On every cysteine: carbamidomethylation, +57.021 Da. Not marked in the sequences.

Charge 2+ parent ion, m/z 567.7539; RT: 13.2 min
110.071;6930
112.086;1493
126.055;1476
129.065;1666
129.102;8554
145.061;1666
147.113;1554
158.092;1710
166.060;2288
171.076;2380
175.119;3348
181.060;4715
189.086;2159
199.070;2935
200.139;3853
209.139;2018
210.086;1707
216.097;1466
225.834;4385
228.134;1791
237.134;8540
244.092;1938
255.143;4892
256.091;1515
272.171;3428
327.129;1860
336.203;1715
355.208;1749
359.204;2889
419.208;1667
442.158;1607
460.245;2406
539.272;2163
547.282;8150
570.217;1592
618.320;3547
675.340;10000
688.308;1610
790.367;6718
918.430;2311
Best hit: ESGADGASTSPR, 0.99
Mods: none; Calculated mass: 1133.4949 Da; Matched intensity: 52%; Bond coverage: 8 of 11; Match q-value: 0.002; Organism: Homo sapiens; Measured neutral mass: 1133.493 Da; Stretches of unproven order: E1-S2, G3-A4, S8-T9
Labelled peaks:
110.071;6930 n/a
112.086;1493 R-NH3 immonium
126.055;1476 n/a
129.065;1666 GA internal
129.102;8554 n/a
145.061;1666 SG internal
147.113;1554 n/a
158.092;1710 y(1)-NH3
166.060;2288 n/a
171.076;2380 n/a
175.119;3348 y(1)
181.060;4715 n/a
189.086;2159 a(2)
199.070;2935 b(2)-H2O
200.139;3853 n/a
209.139;2018 n/a
210.086;1707 n/a
216.097;1466 SGA internal
225.834;4385 n/a
228.134;1791 n/a
237.134;8540 n/a
244.092;1938 GAD internal
255.143;4892 y(2)-NH3
256.091;1515 b(3)-H2O
272.171;3428 y(2)
327.129;1860 b(4)-H2O
336.203;1715 n/a
355.208;1749 n/a
359.204;2889 y(3)
419.208;1667 n/a
442.158;1607 b(5)-H2O
460.245;2406 n/a
539.272;2163 n/a
547.282;8150 y(5)
570.217;1592 b(7)-H2O
618.320;3547 y(6)
675.340;10000 y(7)
688.308;1610 n/a
790.367;6718 y(8)
918.430;2311 y(10)

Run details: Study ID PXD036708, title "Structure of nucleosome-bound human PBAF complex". This sample is of Homo sapiens origin. Proteolysis: trypsin. MS instrument: Q Exactive | fragmentation: HCD.